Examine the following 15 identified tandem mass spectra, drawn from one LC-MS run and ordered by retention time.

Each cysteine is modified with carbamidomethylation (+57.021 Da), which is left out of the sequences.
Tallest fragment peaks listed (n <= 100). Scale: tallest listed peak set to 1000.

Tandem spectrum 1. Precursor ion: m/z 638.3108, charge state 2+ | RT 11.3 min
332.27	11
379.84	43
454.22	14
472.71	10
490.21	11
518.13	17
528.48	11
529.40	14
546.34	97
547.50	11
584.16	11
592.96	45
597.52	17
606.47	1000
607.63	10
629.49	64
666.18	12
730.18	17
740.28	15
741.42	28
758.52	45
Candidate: M(+15.99)ALGEPDASGRR (prob. 0.90)
Peak assignments: y5 546.34; y7 758.52; y7++ 379.84; y7-NH3 741.42; p-H2O++ 629.49; y5 iso1 547.50

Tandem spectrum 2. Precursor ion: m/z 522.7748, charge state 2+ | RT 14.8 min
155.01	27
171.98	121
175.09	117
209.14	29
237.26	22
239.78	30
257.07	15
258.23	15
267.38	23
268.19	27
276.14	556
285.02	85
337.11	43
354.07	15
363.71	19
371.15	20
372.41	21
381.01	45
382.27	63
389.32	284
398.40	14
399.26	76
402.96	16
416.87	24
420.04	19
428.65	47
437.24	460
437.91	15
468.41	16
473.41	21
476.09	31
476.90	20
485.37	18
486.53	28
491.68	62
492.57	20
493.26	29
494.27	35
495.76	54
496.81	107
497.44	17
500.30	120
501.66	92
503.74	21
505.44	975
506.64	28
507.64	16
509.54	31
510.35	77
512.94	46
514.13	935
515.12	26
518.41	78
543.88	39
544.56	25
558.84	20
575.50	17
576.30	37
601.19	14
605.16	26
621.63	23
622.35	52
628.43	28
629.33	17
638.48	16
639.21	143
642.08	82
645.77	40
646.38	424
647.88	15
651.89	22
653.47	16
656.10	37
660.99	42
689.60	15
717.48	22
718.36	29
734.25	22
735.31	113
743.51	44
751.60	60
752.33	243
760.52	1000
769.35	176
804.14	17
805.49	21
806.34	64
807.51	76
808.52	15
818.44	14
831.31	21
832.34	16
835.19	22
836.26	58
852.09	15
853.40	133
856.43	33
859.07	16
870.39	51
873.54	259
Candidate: GNLNQEITR (prob. 0.99)
Peak assignments: y1 175.09; y2 276.14; y3 389.32; y4 518.41; y5 646.38; y6 760.52; y7 873.54; y7++ 437.24; b2 171.98; b3 285.02; b4 399.26; b7 769.35; b8 870.39; y4-H2O 500.30; y7-NH3 856.43; b2-NH3 155.01; b3-NH3 268.19; b4-NH3 382.27; b5-NH3 510.35; b6-NH3 639.21; b7-NH3 752.33; b8-NH3 853.40; p-H2O++ 514.13

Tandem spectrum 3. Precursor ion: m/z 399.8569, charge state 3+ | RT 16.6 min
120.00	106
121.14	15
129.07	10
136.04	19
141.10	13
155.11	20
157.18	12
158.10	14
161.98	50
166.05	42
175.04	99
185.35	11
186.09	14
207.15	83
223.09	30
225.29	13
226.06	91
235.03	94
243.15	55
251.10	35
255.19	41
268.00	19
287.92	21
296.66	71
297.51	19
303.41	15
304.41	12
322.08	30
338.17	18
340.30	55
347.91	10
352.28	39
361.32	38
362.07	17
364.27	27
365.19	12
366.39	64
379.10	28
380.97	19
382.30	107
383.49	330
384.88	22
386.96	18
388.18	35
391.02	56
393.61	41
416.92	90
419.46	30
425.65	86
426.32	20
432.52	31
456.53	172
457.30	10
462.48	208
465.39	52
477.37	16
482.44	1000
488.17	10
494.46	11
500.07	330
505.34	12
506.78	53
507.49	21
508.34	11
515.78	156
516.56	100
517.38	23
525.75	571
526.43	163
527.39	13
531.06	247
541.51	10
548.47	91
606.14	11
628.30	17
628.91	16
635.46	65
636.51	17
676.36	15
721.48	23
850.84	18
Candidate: FSIEECKER (prob. 0.99)
Peak assignments: y1 175.04; y4++ 296.66; y5 721.48; y5++ 361.32; y6++ 425.65; y7++ 482.44; y8++ 525.75; b2 235.03; b6++ 383.49; y6-H2O++ 416.92; a2 207.15; imm F 120.00

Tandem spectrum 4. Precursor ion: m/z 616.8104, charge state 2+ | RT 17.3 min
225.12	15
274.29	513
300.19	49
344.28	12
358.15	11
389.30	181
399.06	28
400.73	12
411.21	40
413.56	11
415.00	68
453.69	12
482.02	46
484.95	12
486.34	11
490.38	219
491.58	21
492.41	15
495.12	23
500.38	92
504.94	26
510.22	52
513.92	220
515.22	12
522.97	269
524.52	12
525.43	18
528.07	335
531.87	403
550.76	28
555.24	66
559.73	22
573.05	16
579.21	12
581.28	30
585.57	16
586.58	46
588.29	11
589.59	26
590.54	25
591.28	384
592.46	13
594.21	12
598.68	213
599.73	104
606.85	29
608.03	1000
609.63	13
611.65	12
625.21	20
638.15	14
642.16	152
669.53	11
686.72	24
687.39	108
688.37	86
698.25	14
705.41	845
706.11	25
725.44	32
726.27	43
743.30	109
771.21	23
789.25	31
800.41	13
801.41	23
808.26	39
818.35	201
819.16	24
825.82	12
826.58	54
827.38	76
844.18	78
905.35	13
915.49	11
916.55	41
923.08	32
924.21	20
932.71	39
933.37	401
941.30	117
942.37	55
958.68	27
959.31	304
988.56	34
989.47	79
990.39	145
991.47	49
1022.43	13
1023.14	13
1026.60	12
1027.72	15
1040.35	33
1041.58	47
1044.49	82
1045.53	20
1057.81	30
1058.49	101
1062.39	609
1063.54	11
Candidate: AVEDLNTTDVR (prob. 0.99)
Peak assignments: y2 274.29; y3 389.30; y4 490.38; y5 591.28; y6 705.41; y7 818.35; y8 933.37; y9 1062.39; y9++ 531.87; y10++ 581.28; b3 300.19; b4 415.00; b5 528.07; b6 642.16; b7 743.30; b9 959.31; b10 1058.49; y6-H2O 687.39; y7-NH3 801.41; y9-H2O 1044.49; y9-H2O++ 522.97; b5-H2O 510.22; b7-H2O 725.44; b7-NH3 726.27; b8-NH3 827.38; b9-H2O 941.30; b10-H2O 1040.35; p-H2O++ 608.03; y5 iso1 592.46; y7 iso1 819.16; y9 iso1 1063.54

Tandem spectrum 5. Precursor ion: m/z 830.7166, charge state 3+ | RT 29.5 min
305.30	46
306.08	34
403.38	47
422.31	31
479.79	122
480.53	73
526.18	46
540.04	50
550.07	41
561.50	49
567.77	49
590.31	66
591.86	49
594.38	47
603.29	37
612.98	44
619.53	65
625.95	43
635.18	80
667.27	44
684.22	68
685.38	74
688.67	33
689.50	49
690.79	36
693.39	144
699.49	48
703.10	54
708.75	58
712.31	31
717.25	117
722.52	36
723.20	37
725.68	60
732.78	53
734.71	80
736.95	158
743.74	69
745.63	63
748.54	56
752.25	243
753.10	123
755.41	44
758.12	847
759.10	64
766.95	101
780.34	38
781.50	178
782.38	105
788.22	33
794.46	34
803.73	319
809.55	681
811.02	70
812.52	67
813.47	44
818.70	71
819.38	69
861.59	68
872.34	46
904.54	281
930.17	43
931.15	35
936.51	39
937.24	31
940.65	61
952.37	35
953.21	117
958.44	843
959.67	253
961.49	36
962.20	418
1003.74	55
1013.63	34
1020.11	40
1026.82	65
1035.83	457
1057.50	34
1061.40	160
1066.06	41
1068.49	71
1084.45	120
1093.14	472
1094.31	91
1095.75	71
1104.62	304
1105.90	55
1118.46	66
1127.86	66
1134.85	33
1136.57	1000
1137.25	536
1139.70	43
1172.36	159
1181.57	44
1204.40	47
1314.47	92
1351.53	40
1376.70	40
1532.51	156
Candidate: FASDFDM(+15.99)THAM(+15.99)FVPEIAKDTGK (prob. 0.99)
Peak assignments: y3 305.30; y8 861.59; y9 958.44; y9++ 479.79; y10 1057.50; y16++ 904.54; y17++ 962.20; y19++ 1093.14; y20++ 1136.57; b9 1068.49; b12++ 717.25; b13 1532.51; b13++ 766.95; b16++ 936.51; y17-H2O++ 953.21; y20-H2O+++ 752.25; b11-H2O++ or b11-NH3++ 635.18; y20+++ or b13-H2O++ 758.12; y18++ or b18++ 1035.83; y21++ or b21++ 1172.36

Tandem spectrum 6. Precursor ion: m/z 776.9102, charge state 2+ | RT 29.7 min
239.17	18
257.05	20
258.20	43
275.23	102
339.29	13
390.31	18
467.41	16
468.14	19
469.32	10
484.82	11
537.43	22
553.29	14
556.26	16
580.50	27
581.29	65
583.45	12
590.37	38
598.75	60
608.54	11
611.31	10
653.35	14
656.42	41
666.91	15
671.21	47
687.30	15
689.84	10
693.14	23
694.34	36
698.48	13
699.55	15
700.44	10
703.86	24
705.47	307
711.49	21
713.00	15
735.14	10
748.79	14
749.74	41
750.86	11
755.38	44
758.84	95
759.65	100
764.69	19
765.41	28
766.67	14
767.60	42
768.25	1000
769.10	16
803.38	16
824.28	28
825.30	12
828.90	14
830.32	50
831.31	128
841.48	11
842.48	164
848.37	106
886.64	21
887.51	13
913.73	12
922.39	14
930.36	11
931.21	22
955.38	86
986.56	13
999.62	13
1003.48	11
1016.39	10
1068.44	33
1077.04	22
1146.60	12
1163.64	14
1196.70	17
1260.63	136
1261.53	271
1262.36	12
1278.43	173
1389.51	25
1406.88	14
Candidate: QLDQILHPAFDQK (prob. 0.99)
Peak assignments: y2 275.23; y4 537.43; y6 705.47; y7 842.48; y8 955.38; y9 1068.44; y10++ 598.75; y11++ 656.42; b6 711.49; b7 848.37; b11 1278.43; y2-NH3 258.20; y7-H2O 824.28; b5-NH3 581.29; b6-NH3 694.34; b7-H2O 830.32; b7-NH3 831.31; b11-H2O 1260.63; b11-NH3 1261.53; b12-NH3 1389.51; p-H2O++ 768.25; y7-H2O iso1 825.30; b11-NH3 iso1 1262.36

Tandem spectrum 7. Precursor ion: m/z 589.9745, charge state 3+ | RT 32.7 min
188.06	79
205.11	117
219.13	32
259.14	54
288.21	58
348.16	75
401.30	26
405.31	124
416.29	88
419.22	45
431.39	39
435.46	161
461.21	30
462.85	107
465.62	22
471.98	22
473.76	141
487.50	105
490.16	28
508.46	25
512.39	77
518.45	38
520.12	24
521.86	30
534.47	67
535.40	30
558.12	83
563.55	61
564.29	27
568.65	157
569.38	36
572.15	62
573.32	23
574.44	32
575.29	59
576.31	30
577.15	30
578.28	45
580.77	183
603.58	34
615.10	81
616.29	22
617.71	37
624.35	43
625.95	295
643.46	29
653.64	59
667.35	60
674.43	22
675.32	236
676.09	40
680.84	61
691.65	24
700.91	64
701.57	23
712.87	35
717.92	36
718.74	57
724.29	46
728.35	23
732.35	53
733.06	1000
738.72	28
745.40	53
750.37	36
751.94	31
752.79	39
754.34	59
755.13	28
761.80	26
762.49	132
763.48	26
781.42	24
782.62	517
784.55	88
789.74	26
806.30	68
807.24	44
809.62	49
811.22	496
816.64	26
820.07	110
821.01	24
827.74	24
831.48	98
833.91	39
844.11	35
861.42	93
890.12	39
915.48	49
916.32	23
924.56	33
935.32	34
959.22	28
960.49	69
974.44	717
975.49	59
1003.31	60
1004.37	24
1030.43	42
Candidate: FGVDVNLVDM(+15.99)KVPYR (prob. 0.99)
Peak assignments: y3 435.46; y6++ 405.31; y7 924.56; y7++ 462.85; y9++ 568.65; y10++ 625.95; y11++ 675.32; y12++ 733.06; y13++ 782.62; y14++ 811.22; b2 205.11; b4 419.22; b7 745.40

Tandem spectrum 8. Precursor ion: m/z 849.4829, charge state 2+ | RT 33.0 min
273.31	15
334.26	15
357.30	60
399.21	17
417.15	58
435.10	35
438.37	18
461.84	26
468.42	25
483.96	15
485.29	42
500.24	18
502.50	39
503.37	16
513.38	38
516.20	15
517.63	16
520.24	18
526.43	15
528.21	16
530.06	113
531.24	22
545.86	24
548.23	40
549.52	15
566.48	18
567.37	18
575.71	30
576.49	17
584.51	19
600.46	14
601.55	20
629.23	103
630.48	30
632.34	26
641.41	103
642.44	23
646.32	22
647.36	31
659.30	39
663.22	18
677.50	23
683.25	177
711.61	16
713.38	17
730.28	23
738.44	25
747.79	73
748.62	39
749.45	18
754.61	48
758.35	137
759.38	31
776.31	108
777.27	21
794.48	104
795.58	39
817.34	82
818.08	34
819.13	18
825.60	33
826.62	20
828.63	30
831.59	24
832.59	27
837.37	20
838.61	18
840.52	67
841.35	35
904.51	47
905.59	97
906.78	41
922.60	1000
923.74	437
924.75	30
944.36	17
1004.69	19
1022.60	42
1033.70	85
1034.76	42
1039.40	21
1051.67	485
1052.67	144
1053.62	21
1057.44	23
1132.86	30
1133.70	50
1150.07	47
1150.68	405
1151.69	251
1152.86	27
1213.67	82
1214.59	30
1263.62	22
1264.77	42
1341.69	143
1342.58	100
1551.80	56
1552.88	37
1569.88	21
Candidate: GFETIVEPALRQPLK (prob. 0.99)
Peak assignments: y3 357.30; y4 485.29; y5 641.41; y6 754.61; y7 825.60; y8 922.60; y8++ 461.84; y9 1051.67; y10 1150.68; y12++ 683.25; b4 435.10; b5 548.23; b6 647.36; b7 776.31; b10 1057.44; b11 1213.67; b12 1341.69; b14 1551.80; y8-NH3 905.59; y9-H2O 1033.70; y10-NH3 1133.70; b4-H2O 417.15; b6-H2O 629.23; b7-H2O 758.35; p-H2O++ 840.52; y5 iso1 642.44; b7-H2O iso1 759.38; b7 iso1 777.27; y7 iso1 826.62; y8-NH3 iso1 906.78; y8 iso1 923.74; y9-H2O iso1 1034.76; y9 iso1 1052.67; y10 iso1 1151.69; b11 iso1 1214.59; b12 iso1 1342.58; b14 iso1 1552.88

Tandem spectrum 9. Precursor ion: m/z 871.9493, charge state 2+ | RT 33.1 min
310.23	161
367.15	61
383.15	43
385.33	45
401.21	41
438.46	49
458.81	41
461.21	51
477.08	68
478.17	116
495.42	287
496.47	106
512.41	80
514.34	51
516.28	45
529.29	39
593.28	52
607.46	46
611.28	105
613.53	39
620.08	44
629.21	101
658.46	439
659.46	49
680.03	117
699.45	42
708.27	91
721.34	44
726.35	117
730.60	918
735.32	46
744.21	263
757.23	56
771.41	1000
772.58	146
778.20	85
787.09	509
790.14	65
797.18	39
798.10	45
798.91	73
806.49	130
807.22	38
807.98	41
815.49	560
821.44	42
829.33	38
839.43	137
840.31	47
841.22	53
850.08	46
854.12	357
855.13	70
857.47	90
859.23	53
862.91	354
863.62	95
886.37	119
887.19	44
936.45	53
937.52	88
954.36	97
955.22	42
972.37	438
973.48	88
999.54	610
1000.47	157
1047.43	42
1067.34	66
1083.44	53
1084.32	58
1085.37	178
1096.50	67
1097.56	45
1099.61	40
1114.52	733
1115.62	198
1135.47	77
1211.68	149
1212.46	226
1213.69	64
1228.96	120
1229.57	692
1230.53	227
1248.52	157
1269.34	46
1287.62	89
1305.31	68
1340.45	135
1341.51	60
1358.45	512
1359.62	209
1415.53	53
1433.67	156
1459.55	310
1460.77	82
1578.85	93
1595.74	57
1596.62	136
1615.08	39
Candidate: LGLTEDDLDLYGKYK (prob. 0.99)
Peak assignments: y2 310.23; y4 495.42; y5 658.46; y6 771.41; y7 886.37; y8 999.54; y9 1114.52; y10 1229.57; y11 1358.45; y11++ 680.03; y12 1459.55; y12++ 730.60; y13++ 787.09; y14++ 815.49; b4 385.33; b5 514.34; b6 629.21; b7 744.21; b8 857.47; b9 972.37; b10 1085.37; b11 1248.52; b13 1433.67; b14 1596.62; y4-NH3 478.17; y9-H2O 1096.50; y10-NH3 1212.46; y14-H2O++ 806.49; b4-H2O 367.15; b6-H2O 611.28; b7-H2O 726.35; b8-H2O 839.43; b9-H2O 954.36; b10-H2O 1067.34; b12-H2O 1287.62; b13-H2O 1415.53; b14-H2O 1578.85; p-H2O++ 862.91; y4 iso1 496.47; y5 iso1 659.46; y6 iso1 772.58; b8-H2O iso1 840.31; y7 iso1 887.19; b9-H2O iso1 955.22; b9 iso1 973.48; y8 iso1 1000.47; y9 iso1 1115.62; y11 iso1 1359.62

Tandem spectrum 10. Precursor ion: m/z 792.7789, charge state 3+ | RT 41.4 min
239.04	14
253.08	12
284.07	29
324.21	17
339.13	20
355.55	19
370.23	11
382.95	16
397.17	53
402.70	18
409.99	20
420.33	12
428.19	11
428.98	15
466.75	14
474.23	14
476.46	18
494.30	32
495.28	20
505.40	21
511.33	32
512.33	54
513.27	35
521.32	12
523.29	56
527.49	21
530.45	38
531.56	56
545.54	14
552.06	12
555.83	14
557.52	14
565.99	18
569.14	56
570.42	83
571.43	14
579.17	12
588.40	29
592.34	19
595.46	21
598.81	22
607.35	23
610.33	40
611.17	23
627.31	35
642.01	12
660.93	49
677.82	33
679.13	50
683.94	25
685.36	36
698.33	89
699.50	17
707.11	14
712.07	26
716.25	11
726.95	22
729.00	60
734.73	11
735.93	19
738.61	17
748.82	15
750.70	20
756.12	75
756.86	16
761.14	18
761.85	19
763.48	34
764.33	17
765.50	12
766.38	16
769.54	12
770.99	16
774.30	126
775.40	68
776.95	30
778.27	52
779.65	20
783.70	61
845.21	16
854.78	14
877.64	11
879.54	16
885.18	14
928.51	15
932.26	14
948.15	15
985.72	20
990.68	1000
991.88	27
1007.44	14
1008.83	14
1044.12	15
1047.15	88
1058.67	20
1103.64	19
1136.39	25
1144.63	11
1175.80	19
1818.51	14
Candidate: GLLLPDLEGVNTPEEQIAIAKR (prob. 0.90)
Peak assignments: y12++ 685.36; y14++ 763.48; y18++ 990.68; y19++ 1047.15; y19+++ 698.33; b3 284.07; b4 397.17; b5 494.30

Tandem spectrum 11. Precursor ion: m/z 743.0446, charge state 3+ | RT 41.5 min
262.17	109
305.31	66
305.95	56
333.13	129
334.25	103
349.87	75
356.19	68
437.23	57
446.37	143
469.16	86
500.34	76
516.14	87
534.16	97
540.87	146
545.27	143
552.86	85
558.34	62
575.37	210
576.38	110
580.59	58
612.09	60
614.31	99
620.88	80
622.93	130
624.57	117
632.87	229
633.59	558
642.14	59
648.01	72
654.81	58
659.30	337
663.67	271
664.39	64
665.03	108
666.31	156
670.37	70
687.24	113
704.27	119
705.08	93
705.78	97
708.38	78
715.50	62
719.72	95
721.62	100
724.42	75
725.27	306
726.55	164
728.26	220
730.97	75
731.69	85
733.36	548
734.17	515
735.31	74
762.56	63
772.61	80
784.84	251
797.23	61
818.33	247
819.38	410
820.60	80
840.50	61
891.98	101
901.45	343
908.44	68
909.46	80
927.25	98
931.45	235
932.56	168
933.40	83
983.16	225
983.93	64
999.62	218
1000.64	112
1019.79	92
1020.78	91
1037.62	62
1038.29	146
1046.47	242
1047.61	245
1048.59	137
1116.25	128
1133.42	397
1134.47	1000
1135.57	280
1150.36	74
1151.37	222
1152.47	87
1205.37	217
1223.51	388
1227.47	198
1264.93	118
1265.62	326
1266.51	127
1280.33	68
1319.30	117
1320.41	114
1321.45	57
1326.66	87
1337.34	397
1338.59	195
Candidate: TPGIEEIAGDPFVEINPETAK (prob. 0.90)
Peak assignments: y5 545.27; y6 659.30; y8 901.45; y11++ 622.93; b11++ 540.87; b12 1227.47; b13 1326.66; b13++ 663.67; b14++ 728.26; b15++ 784.84; b13-H2O++ 654.81; a9 840.50

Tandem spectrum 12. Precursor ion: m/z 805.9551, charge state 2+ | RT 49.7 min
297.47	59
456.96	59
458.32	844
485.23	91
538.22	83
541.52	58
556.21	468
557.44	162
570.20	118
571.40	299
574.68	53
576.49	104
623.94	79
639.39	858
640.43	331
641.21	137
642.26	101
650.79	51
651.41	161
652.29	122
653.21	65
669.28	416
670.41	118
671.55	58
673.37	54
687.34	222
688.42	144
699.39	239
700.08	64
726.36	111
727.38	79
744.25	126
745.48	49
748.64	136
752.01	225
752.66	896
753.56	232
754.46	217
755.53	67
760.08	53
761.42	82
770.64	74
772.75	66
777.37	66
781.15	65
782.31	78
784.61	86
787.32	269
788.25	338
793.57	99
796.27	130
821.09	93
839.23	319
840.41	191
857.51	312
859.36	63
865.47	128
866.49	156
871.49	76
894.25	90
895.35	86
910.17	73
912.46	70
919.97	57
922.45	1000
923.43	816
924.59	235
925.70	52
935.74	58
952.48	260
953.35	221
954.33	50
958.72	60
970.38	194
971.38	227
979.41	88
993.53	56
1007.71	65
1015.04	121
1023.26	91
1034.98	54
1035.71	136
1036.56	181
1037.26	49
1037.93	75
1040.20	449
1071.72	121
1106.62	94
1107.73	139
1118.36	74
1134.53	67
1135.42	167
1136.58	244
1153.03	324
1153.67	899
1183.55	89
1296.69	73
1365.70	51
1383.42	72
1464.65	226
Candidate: NLSIEEILQLPDVK (prob. 0.99)
Peak assignments: y4 458.32; y5 571.40; y6 699.39; y10 1183.55; y11 1296.69; b8 912.46; b10 1153.67; b13 1464.65; y9-H2O 1036.56; b6-NH3 669.28; b7-NH3 782.31; b10-NH3 1136.58; b6-NH3 iso1 670.41

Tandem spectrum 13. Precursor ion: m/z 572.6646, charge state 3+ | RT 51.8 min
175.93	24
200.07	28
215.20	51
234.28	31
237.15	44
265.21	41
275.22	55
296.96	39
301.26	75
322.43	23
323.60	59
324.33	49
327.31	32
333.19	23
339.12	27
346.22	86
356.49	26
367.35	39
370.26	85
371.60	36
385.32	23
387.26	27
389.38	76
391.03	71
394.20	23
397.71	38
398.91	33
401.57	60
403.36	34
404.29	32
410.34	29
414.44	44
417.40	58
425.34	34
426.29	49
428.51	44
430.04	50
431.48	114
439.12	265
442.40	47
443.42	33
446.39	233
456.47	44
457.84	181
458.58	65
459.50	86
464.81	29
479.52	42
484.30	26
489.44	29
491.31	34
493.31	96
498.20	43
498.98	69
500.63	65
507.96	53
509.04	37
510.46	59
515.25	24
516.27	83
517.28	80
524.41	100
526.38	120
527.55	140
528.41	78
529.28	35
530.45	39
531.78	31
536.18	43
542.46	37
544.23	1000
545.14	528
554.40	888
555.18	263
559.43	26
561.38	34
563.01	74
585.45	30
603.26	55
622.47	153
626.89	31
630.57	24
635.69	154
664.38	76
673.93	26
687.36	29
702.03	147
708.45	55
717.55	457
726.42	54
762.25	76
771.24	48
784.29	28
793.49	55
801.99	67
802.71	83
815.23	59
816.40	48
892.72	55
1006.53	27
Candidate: TYAPVAVLVDQLGTIR (prob. 0.99)
Peak assignments: y3 389.38; y4 446.39; y5 559.43; y7 802.71; b2 265.21; b9++ 457.84; y14-H2O++ 717.55

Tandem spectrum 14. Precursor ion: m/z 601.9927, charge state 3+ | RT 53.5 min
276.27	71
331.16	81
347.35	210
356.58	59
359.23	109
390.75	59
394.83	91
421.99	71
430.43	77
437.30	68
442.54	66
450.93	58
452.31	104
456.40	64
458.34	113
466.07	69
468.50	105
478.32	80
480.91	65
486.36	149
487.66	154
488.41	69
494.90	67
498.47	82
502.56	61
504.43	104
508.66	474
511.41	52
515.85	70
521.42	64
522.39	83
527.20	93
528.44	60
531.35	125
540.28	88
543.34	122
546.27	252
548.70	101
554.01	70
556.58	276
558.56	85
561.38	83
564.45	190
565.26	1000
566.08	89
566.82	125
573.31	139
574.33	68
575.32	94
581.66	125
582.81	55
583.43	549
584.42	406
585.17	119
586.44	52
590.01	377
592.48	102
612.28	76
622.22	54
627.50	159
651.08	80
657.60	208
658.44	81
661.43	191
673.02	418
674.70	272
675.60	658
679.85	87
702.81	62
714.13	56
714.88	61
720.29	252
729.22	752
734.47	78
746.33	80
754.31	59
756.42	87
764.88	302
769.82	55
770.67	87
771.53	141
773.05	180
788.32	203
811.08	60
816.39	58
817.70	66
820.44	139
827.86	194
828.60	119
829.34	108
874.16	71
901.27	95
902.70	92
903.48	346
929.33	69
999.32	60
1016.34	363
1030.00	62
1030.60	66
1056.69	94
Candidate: ATM(+15.99)NNILELLNTIAEK (prob. 0.99)
Peak assignments: y2 276.27; y3 347.35; y5 561.38; y6 675.60; y9 1030.60; y9++ 515.85; b6 661.43; b8 903.48; b8++ 452.31; b9++ 508.66; b10++ 565.26; b12++ 673.02; b13++ 729.22; b14++ 764.88; y7-NH3 771.53; b5-NH3 531.35

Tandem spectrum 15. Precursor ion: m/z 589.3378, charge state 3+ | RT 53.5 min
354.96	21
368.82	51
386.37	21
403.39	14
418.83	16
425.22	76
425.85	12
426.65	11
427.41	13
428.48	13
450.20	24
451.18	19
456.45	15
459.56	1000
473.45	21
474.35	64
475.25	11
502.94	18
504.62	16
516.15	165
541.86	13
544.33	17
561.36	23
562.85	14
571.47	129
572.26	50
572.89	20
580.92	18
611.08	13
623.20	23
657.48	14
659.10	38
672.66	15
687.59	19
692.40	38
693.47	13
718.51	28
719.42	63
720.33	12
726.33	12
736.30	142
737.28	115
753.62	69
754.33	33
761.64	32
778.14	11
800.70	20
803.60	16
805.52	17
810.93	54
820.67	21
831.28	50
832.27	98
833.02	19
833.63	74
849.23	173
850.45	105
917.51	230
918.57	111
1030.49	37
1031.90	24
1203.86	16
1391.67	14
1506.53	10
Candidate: FIFNTIIPQELGFVK (prob. 0.99)
Peak assignments: y4 450.20; y6 692.40; y8 917.51; y8++ 459.56; y9 1030.49; y9++ 516.15; y13++ 753.62; b5 623.20; b6 736.30; b7 849.23; b7++ 425.22; b11++ 659.10; b6-NH3 719.42; b7-NH3 832.27; y6 iso1 693.47; b6-NH3 iso1 720.33; y8 iso1 918.57

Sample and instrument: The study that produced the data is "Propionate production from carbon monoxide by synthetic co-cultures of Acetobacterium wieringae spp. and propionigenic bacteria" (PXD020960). Species in the dataset: Acetobacterium wieringae and Anaerotignum neopropionicum DSM 3847. Proteolysis: trypsin. MS instrument: LTQ Orbitrap | fragmentation: CID. Expect fragment mass errors of up to 0.5 m/z.